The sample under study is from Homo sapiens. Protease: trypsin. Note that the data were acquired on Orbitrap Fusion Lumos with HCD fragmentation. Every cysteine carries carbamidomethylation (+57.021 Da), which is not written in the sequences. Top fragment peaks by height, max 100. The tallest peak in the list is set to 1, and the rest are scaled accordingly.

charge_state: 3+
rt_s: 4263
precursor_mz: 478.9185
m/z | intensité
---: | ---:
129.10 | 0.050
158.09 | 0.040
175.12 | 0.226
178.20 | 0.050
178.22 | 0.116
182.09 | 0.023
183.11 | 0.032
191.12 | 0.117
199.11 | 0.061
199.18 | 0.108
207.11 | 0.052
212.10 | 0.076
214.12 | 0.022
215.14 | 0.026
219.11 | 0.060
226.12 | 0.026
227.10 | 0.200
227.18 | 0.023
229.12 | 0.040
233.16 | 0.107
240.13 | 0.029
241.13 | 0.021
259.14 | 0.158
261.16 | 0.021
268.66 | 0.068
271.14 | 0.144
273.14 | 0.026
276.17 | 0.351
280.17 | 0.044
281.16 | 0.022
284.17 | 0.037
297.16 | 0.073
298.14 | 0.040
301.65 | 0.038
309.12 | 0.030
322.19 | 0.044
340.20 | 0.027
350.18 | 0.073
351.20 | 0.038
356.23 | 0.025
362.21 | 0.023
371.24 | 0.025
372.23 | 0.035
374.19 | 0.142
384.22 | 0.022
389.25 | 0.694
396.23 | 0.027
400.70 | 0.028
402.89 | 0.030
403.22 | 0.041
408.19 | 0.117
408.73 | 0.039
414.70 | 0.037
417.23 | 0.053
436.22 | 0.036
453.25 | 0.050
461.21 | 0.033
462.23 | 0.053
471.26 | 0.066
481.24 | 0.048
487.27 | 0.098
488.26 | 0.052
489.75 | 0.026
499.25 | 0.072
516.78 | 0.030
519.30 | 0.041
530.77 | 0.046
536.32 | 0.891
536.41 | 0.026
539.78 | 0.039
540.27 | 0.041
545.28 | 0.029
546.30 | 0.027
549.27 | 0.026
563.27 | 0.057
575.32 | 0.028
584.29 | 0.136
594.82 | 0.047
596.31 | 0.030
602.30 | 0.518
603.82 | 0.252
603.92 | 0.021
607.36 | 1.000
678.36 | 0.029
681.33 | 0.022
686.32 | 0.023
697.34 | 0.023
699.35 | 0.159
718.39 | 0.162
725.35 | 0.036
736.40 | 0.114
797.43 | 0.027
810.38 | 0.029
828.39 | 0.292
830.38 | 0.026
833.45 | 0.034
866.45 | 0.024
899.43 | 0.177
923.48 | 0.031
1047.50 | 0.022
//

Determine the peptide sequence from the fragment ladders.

The uncharged mass of the precursor at m/z 478.9185 (3+) is 1433.734 Da.

Series: y; read from: C-terminus; start: water plus a proton (19.018):
y1 175.12: +156.10 = R
y2 276.17: +101.05 = T
y3 389.25: +113.08 = L/I
y4 536.32: +147.07 = F
y5 607.36: +71.04 = A
y6 736.40: +129.04 = E
y7 833.45: +97.05 = P
Whole peptide (MH+) minus the last y ion: 601.29 = a stretch of undetermined residues

b series, N-terminal end first, starting from the mass of a proton (1.007):
b 374.19: +373.18 = a stretch of undetermined residues
b 487.27: +113.08 = L/I
b 602.30: +115.03 = D
b 699.35: +97.05 = P
b 828.39: +129.04 = E
b 899.43: +71.04 = A

These singly charged ions give only part of the sequence: (373.18 Da)LDPEAFLTR. L = Leu or Ile.

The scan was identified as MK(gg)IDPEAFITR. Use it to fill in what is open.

The gap of 373.18 is MK(gg), calculated 373.178.
Total: 1433.734 Da calculated, 1433.734 Da from the precursor.

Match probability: 0.95
Assignments: 175.12 y1 +R, 276.17 y2 +T, 389.25 y3 +I, 536.32 y4 +F, 268.66 y4++, 607.36 y5 +A, 736.40 y6 +E, 833.45 y7 +P, 417.23 y7++, 374.19 b2 +MK(gg), 487.27 b3 +I, 602.30 b4 +D, 301.65 b4++, 699.35 b5 +P, 350.18 b5++, 828.39 b6 +E, 414.70 b6++, 899.43 b7 +A, 158.09 y1-NH3, 259.14 y2-NH3, 371.24 y3-H2O, 372.23 y3-NH3, 519.30 y4-NH3, 718.39 y6-H2O, 584.29 b4-H2O, 810.38 b6-H2O, 191.12 internal-AF-CO, 199.11 internal-PE-CO, 215.14 internal-IT, 219.11 internal-AF, 227.10 internal-PE, 229.12 internal-ID, 233.16 internal-FI-CO, 261.16 internal-FI, 298.14 internal-PEA, 356.23 internal-K(gg)I, 362.21 internal-FIT, 471.26 internal-K(gg)ID